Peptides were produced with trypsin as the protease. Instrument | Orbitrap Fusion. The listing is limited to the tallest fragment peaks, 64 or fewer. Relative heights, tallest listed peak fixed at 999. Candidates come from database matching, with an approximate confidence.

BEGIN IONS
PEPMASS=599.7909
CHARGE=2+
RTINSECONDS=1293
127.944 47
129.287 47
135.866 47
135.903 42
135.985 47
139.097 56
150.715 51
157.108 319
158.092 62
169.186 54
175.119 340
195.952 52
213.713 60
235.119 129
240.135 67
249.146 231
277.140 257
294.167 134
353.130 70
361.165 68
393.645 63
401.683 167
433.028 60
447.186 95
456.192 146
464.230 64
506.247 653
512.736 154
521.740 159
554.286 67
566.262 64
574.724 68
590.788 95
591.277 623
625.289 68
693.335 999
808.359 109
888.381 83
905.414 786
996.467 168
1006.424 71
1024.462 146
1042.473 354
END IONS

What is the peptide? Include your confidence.
RHPDGSC(cam)TLR
Est. probability: 99%

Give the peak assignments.
| m/z | ion |
|---|---|
| 157.108 | y1-H2O |
| 158.092 | y1-NH3 |
| 175.119 | y1 |
| 235.119 | int HP |
| 277.140 | b2-NH3 |
| 294.167 | b2 |
| 447.186 | b8-H2O(2+) |
| 456.192 | b8(2+) |
| 506.247 | b4 |
| 512.736 | b9(2+) |
| 521.740 | y9(2+) |
| 590.788 | parent-H2O(2+) |
| 591.277 | parent-NH3(2+) |
| 693.335 | y6 |
| 808.359 | y7 |
| 888.381 | y8-NH3 |
| 905.414 | y8 |
| 996.467 | a9 |
| 1024.462 | b9 |
| 1042.473 | y9 |

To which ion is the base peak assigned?
m/z 693.335 = y6; the last 6 residues (GSCTLR), charge 1+.

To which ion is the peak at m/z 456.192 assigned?
m/z 456.192 represents b8(2+), namely the first 8 residues (RHPDGSCT), charge 2+.

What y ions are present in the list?
y1, y6, y7, y8 and y9.

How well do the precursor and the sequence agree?
Calculated m/z: 599.7909; error: 0.0 ppm.